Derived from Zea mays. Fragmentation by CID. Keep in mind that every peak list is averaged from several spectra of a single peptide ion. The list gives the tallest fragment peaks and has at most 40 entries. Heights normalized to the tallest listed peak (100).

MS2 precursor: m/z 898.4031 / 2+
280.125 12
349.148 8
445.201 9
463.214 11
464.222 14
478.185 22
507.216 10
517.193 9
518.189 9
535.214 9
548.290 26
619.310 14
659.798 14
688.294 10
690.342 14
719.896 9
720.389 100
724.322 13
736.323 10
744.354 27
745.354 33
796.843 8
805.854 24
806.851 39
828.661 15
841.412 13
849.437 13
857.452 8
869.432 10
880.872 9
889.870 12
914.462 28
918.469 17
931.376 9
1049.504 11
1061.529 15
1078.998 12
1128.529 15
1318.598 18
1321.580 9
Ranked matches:
1. GQYEGPDMDLAAMLER - 0.99
Share of listed intensity explained: 37%
Stretches of unproven order: G1-Q2, P6-D7, D9-L10, M13-R16
Marked peaks: 548.290 is y4 | 805.854 is y14²⁺ | 478.185 is b4 | 1318.598 is y12 | 918.469 is y8 | 690.342 is y6 | 619.310 is y5 | 659.798 is y12²⁺ | 724.322 is y13²⁺ | 889.870 is parent-NH3²⁺ | 1049.504 is y9 | 507.216 is a5 | 517.193 is b5-H2O | 535.214 is b5 | 518.189 is b5-NH3 | 445.201 is AMLE internal | 796.843 is y14-H2O²⁺ | 349.148 is b3